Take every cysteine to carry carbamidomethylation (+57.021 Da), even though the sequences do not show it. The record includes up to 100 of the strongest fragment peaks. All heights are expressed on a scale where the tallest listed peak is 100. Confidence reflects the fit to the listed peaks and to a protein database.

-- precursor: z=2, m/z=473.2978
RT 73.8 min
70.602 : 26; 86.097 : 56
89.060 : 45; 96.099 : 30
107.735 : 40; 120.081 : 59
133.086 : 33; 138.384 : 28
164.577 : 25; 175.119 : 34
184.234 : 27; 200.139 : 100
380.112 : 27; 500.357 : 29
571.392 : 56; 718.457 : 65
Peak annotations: 175.119 [y(1) +R]; 500.357 [y(4) +IVL]; 571.392 [y(5) +A]; 718.457 [y(6) +F]; 200.139 [a(2)]; 86.097 [imm. L/I]; 120.081 [imm. F]
Proposed sequence: NLFAIVLR, probability 99%
Formula: C45H76N12O10; Error: +0.3 ppm; Explained intensity: 59%; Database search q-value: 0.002; From protein: Annexin (ASPBRDRAFT_38696, A0A1L9UX60); Measured neutral mass: 944.581 Da; Stretches of unproven order: N1-L2, I5-L7

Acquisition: The sample originates from Aspergillus brasiliensis CBS 101740. Conditions of this sample: strain: CBS 101740; material: conidia; treatment: pulsed light; dose: 1.24 J/cm2. The proteins were cleaved with trypsin. Recorded on Q Exactive HF.